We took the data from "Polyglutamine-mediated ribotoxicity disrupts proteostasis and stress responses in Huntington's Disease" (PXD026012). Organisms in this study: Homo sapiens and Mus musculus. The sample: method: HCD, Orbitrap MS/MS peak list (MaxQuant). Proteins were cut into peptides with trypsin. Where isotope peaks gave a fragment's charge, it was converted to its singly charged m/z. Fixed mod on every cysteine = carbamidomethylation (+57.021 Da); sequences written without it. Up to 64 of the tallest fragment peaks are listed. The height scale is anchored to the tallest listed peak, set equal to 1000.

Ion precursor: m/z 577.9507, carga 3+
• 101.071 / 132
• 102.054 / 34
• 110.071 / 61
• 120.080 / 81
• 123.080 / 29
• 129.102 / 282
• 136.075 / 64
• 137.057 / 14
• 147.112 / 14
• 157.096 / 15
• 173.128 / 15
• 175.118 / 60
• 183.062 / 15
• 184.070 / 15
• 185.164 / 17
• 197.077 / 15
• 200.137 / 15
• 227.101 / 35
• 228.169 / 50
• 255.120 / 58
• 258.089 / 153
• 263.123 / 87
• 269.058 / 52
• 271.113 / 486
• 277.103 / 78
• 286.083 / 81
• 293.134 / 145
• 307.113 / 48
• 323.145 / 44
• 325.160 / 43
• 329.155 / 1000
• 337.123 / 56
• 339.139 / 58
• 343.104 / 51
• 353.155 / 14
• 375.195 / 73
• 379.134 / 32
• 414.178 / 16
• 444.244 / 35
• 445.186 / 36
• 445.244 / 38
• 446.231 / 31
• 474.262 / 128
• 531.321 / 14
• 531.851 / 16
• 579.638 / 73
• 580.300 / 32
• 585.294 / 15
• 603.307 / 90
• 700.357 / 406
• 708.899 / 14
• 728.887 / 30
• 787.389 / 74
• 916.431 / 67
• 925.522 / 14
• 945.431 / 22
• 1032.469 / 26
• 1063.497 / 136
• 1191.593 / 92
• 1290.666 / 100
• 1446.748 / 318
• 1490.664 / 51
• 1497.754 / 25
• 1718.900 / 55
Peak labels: nothing assigned
Best hit: unassigned